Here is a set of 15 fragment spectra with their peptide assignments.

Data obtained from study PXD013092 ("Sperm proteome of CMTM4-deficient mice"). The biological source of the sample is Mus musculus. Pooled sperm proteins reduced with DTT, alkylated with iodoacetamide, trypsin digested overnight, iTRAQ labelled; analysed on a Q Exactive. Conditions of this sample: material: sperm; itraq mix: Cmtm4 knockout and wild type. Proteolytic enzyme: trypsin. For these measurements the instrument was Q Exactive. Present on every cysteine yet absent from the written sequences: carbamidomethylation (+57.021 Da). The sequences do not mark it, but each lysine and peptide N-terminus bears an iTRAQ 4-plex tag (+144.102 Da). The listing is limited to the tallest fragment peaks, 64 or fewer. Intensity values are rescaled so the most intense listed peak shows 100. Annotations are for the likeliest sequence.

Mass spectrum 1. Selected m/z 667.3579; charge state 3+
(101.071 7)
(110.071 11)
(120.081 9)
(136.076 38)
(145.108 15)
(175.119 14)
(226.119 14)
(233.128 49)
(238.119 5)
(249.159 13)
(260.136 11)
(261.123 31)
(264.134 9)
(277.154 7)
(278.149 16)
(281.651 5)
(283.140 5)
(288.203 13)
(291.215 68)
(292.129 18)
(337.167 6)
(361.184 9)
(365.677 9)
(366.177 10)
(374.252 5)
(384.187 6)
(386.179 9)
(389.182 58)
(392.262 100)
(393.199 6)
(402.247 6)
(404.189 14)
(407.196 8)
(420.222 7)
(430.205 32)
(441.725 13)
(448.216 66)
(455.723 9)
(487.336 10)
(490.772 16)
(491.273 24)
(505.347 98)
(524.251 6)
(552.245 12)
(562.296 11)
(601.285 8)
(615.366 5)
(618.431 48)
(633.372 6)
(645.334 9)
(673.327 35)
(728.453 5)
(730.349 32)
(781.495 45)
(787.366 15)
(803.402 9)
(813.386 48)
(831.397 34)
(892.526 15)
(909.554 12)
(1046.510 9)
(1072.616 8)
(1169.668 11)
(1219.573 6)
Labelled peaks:
Imm-Q 101.071
Imm-Y 136.076
tag ion 145.108
PQ internal 226.119
PY-CO internal 233.128
YI-CO internal 249.159
b1 260.136
PY internal 261.123
YQ-CO internal 264.134
YI internal 277.154
PQG internal 283.140
y1 291.215
YQ internal 292.129
b2 361.184
y2-H2O 374.252
PQGT internal 384.187
PYQ internal 389.182
y2 392.262
a3 420.222
b3-H2O 430.205
b3 448.216
y3-H2O 487.336
y3 505.347
PYQY internal 552.245
y4 618.431
a5 645.334
b5 673.327
b6 730.349
y5 781.495
a7 803.402
b7-H2O 813.386
b7 831.397
y6-NH3 892.526
y6 909.554
y7 1072.616
y8 1169.668
b10 1219.573
Peptide candidates:
1. DTSPQGTPYQYILTK (confidence 99%)
Modifications: only the fixed ones
Theoretical neutral mass: 1999.0506 Da
Source protein: Membrane-spanning 4-domains, subfamily A, member 14 (Ms4a14, A0A087WSD2)
Location: 472-486
Residues the ladder does not order: P4-Q5

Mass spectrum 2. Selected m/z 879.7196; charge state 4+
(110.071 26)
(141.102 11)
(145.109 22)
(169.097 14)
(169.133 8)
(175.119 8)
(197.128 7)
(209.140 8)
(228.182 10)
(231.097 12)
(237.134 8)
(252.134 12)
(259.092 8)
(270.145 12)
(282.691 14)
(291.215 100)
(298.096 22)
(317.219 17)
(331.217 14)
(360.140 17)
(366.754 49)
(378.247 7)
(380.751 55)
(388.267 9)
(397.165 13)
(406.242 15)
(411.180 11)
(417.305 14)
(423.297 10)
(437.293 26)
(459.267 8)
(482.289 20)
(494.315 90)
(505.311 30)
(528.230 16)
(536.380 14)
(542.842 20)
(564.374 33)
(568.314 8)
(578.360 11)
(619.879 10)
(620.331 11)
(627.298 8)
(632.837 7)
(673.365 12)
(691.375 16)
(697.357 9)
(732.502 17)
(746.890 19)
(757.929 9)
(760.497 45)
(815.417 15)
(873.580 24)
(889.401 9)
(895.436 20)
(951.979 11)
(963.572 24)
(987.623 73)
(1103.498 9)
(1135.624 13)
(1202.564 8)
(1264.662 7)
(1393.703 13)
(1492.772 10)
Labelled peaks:
Imm-H 110.071
PA-CO internal 141.102
tag ion 145.109
PA internal 169.097
PV-CO internal 169.133
PV internal 197.128
HV-CO internal 209.140
TE internal 231.097
HV internal 237.134
PAT-H2O internal 252.134
EE internal 259.092
PAT internal 270.145
b2^2 282.691
y1 291.215
CH internal 298.096
b3^2 331.217
TEE internal 360.140
b4^2 380.751
CHV internal 397.165
y2 406.242
ICH internal 411.180
b1 417.305
b5^2 437.293
DKA internal 459.267
y6^2 482.289
b6^2 494.315
y3 505.311
PATEE internal 528.230
a2 536.380
b7^2 542.842
b2 564.374
y8^2 568.314
b8^2 578.360
b9-H2O^2 619.879
y4 620.331
PATEEV internal 627.298
y9^2 632.837
y5-H2O 673.365
y5 691.375
y10^2 697.357
a4 732.502
y11^2 746.890
b11^2 757.929
b4 760.497
y12^2 815.417
b5 873.580
y13^2 895.436
y14^2 951.979
y6 963.572
b6 987.623
y8 1135.624
y9 1264.662
y10 1393.703
y11 1492.772
Peptide candidates:
1. KFPVLNPATEEVICHVEEGDKADVDK (confidence 99%)
Modifications: only the fixed ones
Theoretical neutral mass: 3514.8465 Da
Residues the ladder does not order: T9-E11, G19-D20

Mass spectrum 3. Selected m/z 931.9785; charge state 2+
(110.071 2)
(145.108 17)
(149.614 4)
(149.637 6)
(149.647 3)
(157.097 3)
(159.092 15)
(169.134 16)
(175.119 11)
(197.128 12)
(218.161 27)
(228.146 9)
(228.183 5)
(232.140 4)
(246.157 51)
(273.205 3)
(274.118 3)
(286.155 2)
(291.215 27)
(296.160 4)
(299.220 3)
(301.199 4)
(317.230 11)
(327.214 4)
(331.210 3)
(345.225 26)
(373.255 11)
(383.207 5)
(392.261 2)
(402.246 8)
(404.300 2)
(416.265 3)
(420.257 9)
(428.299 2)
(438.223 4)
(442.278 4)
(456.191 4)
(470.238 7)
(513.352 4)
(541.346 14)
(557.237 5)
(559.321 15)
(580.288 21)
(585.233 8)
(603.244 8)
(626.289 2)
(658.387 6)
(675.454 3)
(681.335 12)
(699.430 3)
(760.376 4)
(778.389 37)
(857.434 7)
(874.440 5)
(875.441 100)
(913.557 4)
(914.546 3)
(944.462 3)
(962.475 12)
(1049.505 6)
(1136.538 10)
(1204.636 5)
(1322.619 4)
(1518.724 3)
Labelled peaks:
tag ion 145.108
Imm-W 159.092
VP-CO internal 169.134
VP internal 197.128
a1 218.161
b1 246.157
y1-H2O 273.205
WS internal 274.118
VW internal 286.155
y1 291.215
PPT internal 296.160
a2 317.230
b2-H2O 327.214
b2 345.225
PVW internal 383.207
y2-H2O 402.246
y2 420.257
b3 442.278
PPTC internal 456.191
PVWS internal 470.238
a4 513.352
b4 541.346
y3 580.288
PPTCE internal 585.233
y4 681.335
y5-H2O 760.376
y5 778.389
y6-H2O 857.434
y6 875.441
y7-H2O 944.462
y7 962.475
y8 1049.505
y9 1136.538
y10 1322.619
y12 1518.724
Peptide candidates:
1. TVPVWSSSPPTCEK (confidence 99%)
Modifications: only the fixed ones
Theoretical neutral mass: 1861.9488 Da
Residues the ladder does not order: none

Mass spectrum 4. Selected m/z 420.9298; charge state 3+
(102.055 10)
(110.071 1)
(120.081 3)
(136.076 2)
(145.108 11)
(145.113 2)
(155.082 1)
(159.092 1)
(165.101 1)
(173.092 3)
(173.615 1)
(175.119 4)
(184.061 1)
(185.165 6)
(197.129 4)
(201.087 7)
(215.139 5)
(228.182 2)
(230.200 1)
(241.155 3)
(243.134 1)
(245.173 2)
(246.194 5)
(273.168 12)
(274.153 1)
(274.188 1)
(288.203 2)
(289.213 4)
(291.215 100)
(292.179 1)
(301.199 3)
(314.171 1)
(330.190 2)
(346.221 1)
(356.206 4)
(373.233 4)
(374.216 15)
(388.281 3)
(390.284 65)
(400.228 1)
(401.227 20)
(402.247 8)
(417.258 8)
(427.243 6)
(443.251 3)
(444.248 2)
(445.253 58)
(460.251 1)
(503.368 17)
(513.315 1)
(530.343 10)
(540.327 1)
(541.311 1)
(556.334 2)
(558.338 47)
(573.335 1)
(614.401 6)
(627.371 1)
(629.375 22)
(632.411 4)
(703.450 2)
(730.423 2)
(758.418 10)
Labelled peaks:
Imm-E 102.055
tag ion 145.108
TA-H2O internal 155.082
TA internal 173.092
AE internal 201.087
EL-CO internal 215.139
EL internal 243.134
a1 245.173
b1 273.168
y1-NH3 274.188
y1 291.215
LAE internal 314.171
a2 346.221
b2-H2O 356.206
b2 374.216
y2 390.284
a3 417.258
b3-H2O 427.243
b3 445.253
y3 503.368
a4 530.343
b4-H2O 540.327
b4-NH3 541.311
b4 558.338
y4-H2O 614.401
b5 629.375
y4 632.411
y5 703.450
a6 730.423
b6 758.418
Peptide candidates:
1. QTALAELVK (confidence 99%)
Modifications: only the fixed ones
Theoretical neutral mass: 1259.7693 Da
Source protein: Albumin (Alb, P07724)
Location: 550-558
Residues the ladder does not order: none

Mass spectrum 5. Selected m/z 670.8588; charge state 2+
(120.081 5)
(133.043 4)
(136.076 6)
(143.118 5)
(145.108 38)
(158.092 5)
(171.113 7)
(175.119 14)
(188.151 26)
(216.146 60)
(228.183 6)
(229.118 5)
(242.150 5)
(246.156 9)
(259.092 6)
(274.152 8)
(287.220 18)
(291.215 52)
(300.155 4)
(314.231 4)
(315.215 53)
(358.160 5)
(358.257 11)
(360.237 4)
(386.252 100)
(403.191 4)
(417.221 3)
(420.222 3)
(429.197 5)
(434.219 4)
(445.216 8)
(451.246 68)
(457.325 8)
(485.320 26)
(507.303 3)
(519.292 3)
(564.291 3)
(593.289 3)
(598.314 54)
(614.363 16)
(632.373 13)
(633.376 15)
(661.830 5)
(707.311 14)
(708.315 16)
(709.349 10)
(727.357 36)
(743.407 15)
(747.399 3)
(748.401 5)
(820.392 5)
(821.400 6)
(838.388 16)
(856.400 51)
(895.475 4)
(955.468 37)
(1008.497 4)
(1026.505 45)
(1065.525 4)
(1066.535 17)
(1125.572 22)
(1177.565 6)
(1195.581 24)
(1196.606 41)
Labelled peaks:
Imm-F 120.081
Imm-C(cam) 133.043
VA-CO internal 143.118
tag ion 145.108
VA internal 171.113
a1 188.151
b1 216.146
VE internal 229.118
EE internal 259.092
a2 287.220
y1 291.215
AVE internal 300.155
b2 315.215
VEE internal 358.160
a3 358.257
b3 386.252
AVEE internal 429.197
y2-NH3 434.219
y2 451.246
a4 457.325
b4 485.320
y3 598.314
b5 614.363
y4-H2O 709.349
y4 727.357
b6 743.407
y5-H2O 838.388
y5 856.400
y6 955.468
y7-H2O 1008.497
y7 1026.505
y8 1125.572
Peptide candidates:
1. AVAVEEFCK (confidence 99%)
Modifications: only the fixed ones
Theoretical neutral mass: 1339.7050 Da
Source protein: Palmitoyl-protein thioesterase ABHD10, mitochondrial (Abhd10, Q6PE15)
Location: 84-92
Residues the ladder does not order: none

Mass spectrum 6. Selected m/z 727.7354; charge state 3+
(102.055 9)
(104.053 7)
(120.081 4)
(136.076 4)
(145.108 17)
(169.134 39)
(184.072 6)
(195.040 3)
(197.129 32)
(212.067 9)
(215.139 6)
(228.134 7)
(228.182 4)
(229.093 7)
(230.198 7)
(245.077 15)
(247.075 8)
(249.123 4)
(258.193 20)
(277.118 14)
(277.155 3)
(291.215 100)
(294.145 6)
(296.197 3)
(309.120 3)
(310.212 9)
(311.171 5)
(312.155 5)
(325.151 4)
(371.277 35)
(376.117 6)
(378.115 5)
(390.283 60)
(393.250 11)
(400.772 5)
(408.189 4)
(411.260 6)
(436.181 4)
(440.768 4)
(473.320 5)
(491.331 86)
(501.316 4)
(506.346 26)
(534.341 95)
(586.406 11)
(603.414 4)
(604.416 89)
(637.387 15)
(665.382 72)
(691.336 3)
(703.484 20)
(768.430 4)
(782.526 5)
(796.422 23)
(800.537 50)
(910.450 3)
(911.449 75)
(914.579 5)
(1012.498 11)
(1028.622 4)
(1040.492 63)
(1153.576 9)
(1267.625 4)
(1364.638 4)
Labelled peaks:
Imm-E 102.055
Imm-M 104.053
Imm-Y 136.076
tag ion 145.108
PV-CO internal 169.134
PV internal 197.129
LT internal 215.139
IN internal 228.134
NN internal 229.093
a1 230.198
DE internal 245.077
MD internal 247.075
b1 258.193
LY internal 277.155
y1 291.215
PVL internal 310.212
NPV internal 311.171
b2 371.277
MDE internal 376.117
MMD internal 378.115
y2 390.283
y6^2 400.772
PVLT internal 411.260
y3-H2O 473.320
y3 491.331
a3 506.346
b3 534.341
y4-H2O 586.406
y4 604.416
a4 637.387
b4 665.382
y5 703.484
a5 768.430
y6-H2O 782.526
b5 796.422
y6 800.537
b6 911.449
y7 914.579
a7 1012.498
y8 1028.622
b7 1040.492
b8 1153.576
b9 1267.625
b10-NH3 1364.638
Peptide candidates:
1. ILYMMDEINNPVLTVK (confidence 99%)
Modifications: only the fixed ones
Theoretical neutral mass: 2180.1829 Da
Residues the ladder does not order: none

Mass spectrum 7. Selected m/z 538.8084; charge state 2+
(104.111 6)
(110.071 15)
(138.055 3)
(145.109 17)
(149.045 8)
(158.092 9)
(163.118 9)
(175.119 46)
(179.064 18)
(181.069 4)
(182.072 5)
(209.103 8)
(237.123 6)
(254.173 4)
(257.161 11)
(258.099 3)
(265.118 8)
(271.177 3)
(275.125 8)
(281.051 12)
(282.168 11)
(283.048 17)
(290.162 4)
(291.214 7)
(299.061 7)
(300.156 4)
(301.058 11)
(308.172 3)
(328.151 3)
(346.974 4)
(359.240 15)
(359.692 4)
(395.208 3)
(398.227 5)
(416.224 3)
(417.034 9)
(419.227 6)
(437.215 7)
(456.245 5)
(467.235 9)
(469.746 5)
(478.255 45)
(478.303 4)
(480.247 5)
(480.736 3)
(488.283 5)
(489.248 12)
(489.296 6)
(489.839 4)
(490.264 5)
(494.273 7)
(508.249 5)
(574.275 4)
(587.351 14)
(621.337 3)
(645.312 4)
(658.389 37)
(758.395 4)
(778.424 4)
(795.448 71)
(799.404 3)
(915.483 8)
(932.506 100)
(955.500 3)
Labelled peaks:
Imm-H 110.071
tag ion 145.109
y1-NH3 158.092
y1 175.119
a1 254.173
y2-NH3 271.177
b1 282.168
AVE internal 300.156
HAV internal 308.172
y3 359.240
b5^2 359.692
b6^2 395.208
y7^2 398.227
b2 419.227
HAVE internal 437.215
y4 488.283
b3 490.264
y5 587.351
y6 658.389
y7-NH3 778.424
y7 795.448
Peptide candidates:
1. HHAVEALR (confidence 99%)
Modifications: only the fixed ones
Theoretical neutral mass: 1075.6009 Da
Residues the ladder does not order: none

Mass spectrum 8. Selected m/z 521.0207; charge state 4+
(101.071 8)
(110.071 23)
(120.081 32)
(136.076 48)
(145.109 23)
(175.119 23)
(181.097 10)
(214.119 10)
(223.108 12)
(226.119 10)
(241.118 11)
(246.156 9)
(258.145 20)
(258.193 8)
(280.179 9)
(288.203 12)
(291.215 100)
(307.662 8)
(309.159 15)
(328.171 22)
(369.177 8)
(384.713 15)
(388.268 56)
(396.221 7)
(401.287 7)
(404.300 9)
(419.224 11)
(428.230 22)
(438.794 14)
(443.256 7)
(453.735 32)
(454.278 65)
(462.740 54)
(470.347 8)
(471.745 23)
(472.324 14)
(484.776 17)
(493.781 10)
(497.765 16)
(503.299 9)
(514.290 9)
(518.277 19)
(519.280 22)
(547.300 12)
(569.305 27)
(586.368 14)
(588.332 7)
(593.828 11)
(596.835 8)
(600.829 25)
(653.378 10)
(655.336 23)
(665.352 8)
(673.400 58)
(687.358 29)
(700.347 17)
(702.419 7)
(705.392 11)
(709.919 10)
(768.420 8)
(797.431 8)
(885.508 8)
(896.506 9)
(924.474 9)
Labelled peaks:
Imm-Q 101.071
Imm-H 110.071
Imm-Y 136.076
tag ion 145.109
y1 291.215
b4^2 328.171
b5^2 384.713
b6-H2O^2 419.224
b6^2 428.230
y2 454.278
b7-H2O^2 462.740
b7^2 471.745
b3 518.277
b8-H2O^2 519.280
y3 569.305
b4 655.336
y4 700.347
b5 768.420
b7-H2O 924.474
Peptide candidates:
1. MLEHLSSLPTQMDYK (confidence 99%)
Modifications: only the fixed ones
Theoretical neutral mass: 2080.0577 Da
Source protein: Signal peptidase complex subunit 1 (Spcs1, Q9D958)
Location: 60-74
Residues the ladder does not order: M1-E3, L8-Q11

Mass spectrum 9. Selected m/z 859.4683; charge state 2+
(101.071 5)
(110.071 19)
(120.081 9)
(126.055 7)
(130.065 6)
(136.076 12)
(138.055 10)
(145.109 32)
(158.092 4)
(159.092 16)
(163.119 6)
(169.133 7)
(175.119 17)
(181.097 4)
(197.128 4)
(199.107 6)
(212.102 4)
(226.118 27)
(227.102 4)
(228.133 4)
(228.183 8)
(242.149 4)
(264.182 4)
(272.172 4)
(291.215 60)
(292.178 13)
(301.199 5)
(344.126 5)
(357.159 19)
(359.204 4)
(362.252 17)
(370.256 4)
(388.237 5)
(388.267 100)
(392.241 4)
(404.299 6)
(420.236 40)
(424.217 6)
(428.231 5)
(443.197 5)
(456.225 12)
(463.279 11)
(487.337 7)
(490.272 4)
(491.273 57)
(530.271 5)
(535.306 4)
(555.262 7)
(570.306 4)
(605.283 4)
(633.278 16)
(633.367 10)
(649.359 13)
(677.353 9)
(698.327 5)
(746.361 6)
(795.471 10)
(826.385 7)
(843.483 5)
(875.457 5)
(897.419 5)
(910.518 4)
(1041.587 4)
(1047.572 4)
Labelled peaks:
Imm-Q 101.071
Imm-F 120.081
tag ion 145.109
Imm-W 159.092
VP-CO internal 169.133
PT-H2O internal 181.097
VP internal 197.128
PT internal 199.107
PQ internal 226.118
a1 264.182
y1 291.215
b1 292.178
PQM internal 357.159
y2-H2O 370.256
y2 388.267
a2 392.241
b2 420.236
PTPQ internal 424.217
AWPT internal 456.225
a3 463.279
y3 487.337
b3 491.273
PTPQM internal 555.262
a4 649.359
b4 677.353
y6 843.483
b6 875.457
y8 1041.587
Peptide candidates:
1. FQAWPTPQMVPK (confidence 99%)
Modifications: only the fixed ones
Theoretical neutral mass: 1716.9265 Da
Source protein: Stabilizer of axonemal microtubules 1 (Saxo1, B1AXP3)
Location: 280-291
Residues the ladder does not order: P5-T6, P7-M9

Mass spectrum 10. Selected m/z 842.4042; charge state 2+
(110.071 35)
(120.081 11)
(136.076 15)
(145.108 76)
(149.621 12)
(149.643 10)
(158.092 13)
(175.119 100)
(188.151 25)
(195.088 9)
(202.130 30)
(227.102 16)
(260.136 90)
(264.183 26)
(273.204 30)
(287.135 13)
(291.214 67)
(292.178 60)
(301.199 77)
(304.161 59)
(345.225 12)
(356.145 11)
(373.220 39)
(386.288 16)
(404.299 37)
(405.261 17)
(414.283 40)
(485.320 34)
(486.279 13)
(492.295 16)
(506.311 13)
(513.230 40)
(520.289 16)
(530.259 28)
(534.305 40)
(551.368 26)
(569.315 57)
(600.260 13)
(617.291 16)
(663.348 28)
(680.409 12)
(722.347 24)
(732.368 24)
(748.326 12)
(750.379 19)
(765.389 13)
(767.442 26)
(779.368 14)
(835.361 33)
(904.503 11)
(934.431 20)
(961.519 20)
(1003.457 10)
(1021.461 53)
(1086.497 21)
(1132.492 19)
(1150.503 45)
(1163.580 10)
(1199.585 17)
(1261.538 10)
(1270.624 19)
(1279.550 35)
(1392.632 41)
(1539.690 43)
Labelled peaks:
Imm-F 120.081
tag ion 145.108
y1-NH3 158.092
y1 175.119
PE internal 227.102
a1 264.183
y2-NH3 287.135
b1 292.178
y2 304.161
PEE internal 356.145
b2 405.261
a3 506.311
y4-NH3 513.230
y4 530.259
b3 534.305
y5-NH3 600.260
y5 617.291
b4 663.348
b5-H2O 732.368
y6 748.326
b5 750.379
y7 835.361
y8 934.431
y9-H2O 1003.457
y9 1021.461
y10-H2O 1132.492
y10 1150.503
y11-H2O 1261.538
y11 1279.550
y12 1392.632
Peptide candidates:
1. FLEESVSMSPEER (confidence 99%)
Modifications: only the fixed ones
Theoretical neutral mass: 1682.7943 Da
Residues the ladder does not order: P10-E11

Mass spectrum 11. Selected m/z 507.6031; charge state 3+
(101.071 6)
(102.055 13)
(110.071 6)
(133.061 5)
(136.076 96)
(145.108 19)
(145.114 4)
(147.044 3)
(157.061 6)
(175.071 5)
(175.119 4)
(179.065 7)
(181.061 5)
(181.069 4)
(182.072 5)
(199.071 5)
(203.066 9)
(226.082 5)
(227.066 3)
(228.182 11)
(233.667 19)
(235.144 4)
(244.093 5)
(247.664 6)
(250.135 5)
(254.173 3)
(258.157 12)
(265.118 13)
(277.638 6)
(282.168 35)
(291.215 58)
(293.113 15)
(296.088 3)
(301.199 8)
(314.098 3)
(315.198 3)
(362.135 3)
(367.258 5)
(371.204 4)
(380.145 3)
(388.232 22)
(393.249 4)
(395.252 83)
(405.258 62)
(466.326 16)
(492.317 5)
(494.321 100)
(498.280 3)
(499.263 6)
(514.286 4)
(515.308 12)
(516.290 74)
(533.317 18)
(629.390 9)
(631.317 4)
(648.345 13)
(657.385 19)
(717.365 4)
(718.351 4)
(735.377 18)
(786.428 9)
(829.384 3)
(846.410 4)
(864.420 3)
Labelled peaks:
Imm-Q 101.071
Imm-E 102.055
Imm-H 110.071
Imm-Y 136.076
tag ion 145.108
SD-CO internal 175.071
SD internal 203.066
DQ internal 244.093
b3^2 247.664
a1 254.173
YE-CO internal 265.118
b1 282.168
y1 291.215
YE internal 293.113
YES-H2O internal 362.135
a2 367.258
YES internal 380.145
y2-NH3 388.232
b2 395.252
y2 405.258
a3 466.326
b3 494.321
y3-H2O 515.308
y3-NH3 516.290
y3 533.317
a4 629.390
y4-NH3 631.317
y4 648.345
b4 657.385
y5-H2O 717.365
y5-NH3 718.351
y5 735.377
b5 786.428
y6-H2O 846.410
y6 864.420
Peptide candidates:
1. HLVYESDQNK (confidence 99%)
Modifications: only the fixed ones
Theoretical neutral mass: 1519.7874 Da
Source protein: Calumenin (Calu, O35887)
Location: 272-281
Residues the ladder does not order: none

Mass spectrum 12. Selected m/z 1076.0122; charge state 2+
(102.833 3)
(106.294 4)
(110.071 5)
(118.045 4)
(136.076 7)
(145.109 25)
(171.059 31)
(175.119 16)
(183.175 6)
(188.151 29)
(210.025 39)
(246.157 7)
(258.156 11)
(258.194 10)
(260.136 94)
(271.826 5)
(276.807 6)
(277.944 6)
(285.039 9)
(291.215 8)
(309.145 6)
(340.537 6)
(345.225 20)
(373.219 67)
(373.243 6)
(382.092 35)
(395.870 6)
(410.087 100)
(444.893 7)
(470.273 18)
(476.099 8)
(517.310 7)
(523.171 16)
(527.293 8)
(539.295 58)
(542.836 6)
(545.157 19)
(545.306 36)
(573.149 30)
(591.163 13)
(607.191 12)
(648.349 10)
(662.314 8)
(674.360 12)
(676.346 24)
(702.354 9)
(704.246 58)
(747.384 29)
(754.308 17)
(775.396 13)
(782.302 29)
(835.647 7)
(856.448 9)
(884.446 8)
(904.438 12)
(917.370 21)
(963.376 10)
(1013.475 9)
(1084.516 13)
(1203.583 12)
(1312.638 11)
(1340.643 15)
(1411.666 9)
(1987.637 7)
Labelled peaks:
Imm-H 110.071
tag ion 145.109
y1 175.119
y2-CH4SO 258.156
b1 258.194
a4 517.310
b4-H2O 527.293
b4 545.306
a5 648.349
y6-CH4SO 662.314
b5 676.346
b6 747.384
y7-CH4SO 775.396
a7 856.448
b7 884.446
y8-CH4SO 904.438
b9 1084.516
y11-CH4SO 1203.583
b11 1312.638
y12-CH4SO 1340.643
Peptide candidates:
1. IASEMAHEAVELTSSEM[Oxidation]R (confidence 90%)
Modifications: oxidation on M17
Theoretical neutral mass: 2150.0106 Da
Residues the ladder does not order: A2-E4, E8-A9, V10-E11, L12-M17

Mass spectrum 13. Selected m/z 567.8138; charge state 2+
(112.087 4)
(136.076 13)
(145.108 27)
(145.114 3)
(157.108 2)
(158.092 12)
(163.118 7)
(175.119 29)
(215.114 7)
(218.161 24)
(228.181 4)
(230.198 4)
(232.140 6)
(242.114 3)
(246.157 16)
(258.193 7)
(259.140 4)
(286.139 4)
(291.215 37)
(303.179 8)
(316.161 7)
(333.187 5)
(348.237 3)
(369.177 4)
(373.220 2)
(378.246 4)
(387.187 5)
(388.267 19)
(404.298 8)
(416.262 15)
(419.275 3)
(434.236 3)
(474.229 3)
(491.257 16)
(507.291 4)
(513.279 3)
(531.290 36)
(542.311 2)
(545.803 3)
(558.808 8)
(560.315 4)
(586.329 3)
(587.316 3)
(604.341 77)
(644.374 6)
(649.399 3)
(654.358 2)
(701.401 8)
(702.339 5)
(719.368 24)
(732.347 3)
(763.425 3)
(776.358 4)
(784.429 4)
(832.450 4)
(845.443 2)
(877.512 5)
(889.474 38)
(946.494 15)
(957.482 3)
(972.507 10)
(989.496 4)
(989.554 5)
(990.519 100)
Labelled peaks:
Imm-R-NH3 112.087
tag ion 145.108
y1-H2O 157.108
y1-NH3 158.092
y1 175.119
y2-NH3 215.114
a1 218.161
y2 232.140
b1 246.157
GID internal 286.139
b2 303.179
y3-NH3 316.161
y3 333.187
DLGT internal 387.187
a3 388.267
b3 416.262
y4 434.236
y5-NH3 474.229
y5 491.257
b4-H2O 513.279
b4 531.290
prec-H2O^2 558.808
y6-H2O 586.329
y6-NH3 587.316
y6 604.341
b5 644.374
b6 701.401
y7-NH3 702.339
y7 719.368
b7-H2O 784.429
y8 832.450
y9 889.474
Peptide candidates:
1. TGIDLGTTGR (confidence 99%)
Modifications: only the fixed ones
Theoretical neutral mass: 1133.6162 Da
Source protein: RNA-binding protein 39 (Rbm39, Q8VH51)
Location: 347-356
Residues the ladder does not order: none

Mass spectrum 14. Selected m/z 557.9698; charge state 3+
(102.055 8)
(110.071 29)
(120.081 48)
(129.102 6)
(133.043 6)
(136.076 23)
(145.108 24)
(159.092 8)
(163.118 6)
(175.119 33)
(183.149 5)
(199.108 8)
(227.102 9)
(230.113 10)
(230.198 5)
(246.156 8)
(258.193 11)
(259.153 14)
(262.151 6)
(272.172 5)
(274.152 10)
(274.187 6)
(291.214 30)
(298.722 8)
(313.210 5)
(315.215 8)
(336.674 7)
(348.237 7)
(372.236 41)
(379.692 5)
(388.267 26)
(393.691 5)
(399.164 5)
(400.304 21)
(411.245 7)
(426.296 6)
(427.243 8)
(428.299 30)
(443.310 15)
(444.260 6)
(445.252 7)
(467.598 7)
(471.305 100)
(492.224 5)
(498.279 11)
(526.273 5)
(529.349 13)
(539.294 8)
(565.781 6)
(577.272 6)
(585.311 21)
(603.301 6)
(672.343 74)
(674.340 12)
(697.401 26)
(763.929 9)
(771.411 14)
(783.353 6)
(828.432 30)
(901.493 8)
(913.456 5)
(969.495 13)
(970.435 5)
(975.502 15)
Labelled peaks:
Imm-E 102.055
Imm-H 110.071
Imm-F 120.081
tag ion 145.108
y1 175.119
PE-CO internal 199.108
PE internal 227.102
b1 259.153
y2 274.187
y6^2 336.674
b2 372.236
SSSH internal 399.164
y3 411.245
a3 443.310
b3 471.305
y4 498.279
y5 585.311
y6 672.343
b5 697.401
y7 771.411
y8 828.432
b7 901.493
y9 975.502
Peptide candidates:
1. NLVPEFGVSSSHVR (confidence 99%)
Modifications: only the fixed ones
Theoretical neutral mass: 1670.8862 Da
Source protein: CDP-diacylglycerol--glycerol-3-phosphate 3-phosphatidyltransferase, mitochondrial (Pgs1, Q8BHF7)
Location: 82-95
Residues the ladder does not order: P4-E5

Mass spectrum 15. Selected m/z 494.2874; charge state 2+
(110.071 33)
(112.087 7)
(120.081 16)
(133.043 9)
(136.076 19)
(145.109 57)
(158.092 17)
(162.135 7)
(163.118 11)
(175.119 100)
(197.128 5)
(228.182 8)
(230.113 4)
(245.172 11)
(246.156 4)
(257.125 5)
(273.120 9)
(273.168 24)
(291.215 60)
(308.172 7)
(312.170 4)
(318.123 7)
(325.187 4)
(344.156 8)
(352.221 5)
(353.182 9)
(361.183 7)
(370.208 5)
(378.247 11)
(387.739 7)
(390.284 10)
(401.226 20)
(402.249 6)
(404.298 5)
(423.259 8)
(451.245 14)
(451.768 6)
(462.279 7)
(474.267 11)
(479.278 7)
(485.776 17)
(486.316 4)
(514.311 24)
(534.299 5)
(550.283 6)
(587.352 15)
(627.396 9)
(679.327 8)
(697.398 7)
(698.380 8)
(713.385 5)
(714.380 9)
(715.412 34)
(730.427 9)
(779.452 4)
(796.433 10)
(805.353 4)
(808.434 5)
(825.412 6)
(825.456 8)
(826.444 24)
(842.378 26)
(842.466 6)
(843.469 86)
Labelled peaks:
Imm-R-NH3 112.087
tag ion 145.109
y1-NH3 158.092
y1 175.119
a1 245.172
y2-NH3 273.120
b1 273.168
y3-NH3 344.156
y3 361.183
b2 401.226
y4 474.267
prec-NH3^2 485.776
a3 486.316
b3 514.311
y5 587.352
b4 627.396
y6-H2O 697.398
y6-NH3 698.380
y6 715.412
b6-NH3 796.433
Peptide candidates:
1. QQLLADR (confidence 98%)
Modifications: only the fixed ones
Theoretical neutral mass: 986.5631 Da
Source protein: SWI/SNF complex subunit SMARCC2 (Smarcc2, Q6PDG5)
Location: 925-931
Residues the ladder does not order: A5-D6